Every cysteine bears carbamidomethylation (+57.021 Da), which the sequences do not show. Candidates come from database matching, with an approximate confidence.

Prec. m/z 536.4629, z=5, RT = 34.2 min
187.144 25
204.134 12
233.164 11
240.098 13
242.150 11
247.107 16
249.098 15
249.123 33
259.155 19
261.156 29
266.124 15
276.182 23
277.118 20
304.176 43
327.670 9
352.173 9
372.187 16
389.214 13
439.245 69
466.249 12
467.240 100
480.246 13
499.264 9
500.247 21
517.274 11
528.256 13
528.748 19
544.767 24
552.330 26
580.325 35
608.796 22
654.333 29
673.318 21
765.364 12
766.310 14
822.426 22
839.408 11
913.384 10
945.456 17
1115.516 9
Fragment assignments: 467.24 (b3), 439.25 (a3), 304.18 (b2), 580.33 (b4), 249.12 (int. EF-CO), 654.33 (y6), 261.16 (y3), 552.33 (a4), 544.77 (b9++), 276.18 (a2), 822.43 (b7), 608.80 (b10++), 673.32 (b11++), 500.25 (y5-NH3), 277.12 (int. EF), 528.75 (y9-NH3++), 945.46 (y8), 372.19 (y4-NH3), 266.12 (int. QH), 480.25 (b8++), 389.21 (y4), 204.13 (y2), 765.36 (y7-NH3), 517.27 (y5), 242.15 (int. LQ), 327.67 (y6++)
Best hit: RFYLAGNHEQEFLQYQHQQGGK
Confidence: near certain
Modified residues: none | Molecular formula: C120H172N36O35 | Theoretical neutral mass: 2677.2786 Da | Explained intensity: 78% | Observed mass: 2677.278 Da | Residues the ladder does not order: R1-F2, A5-N7, F12-Q14, Y15-Q16, G21-K22

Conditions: Digestion enzyme: trypsin. Acquired with HCD fragmentation.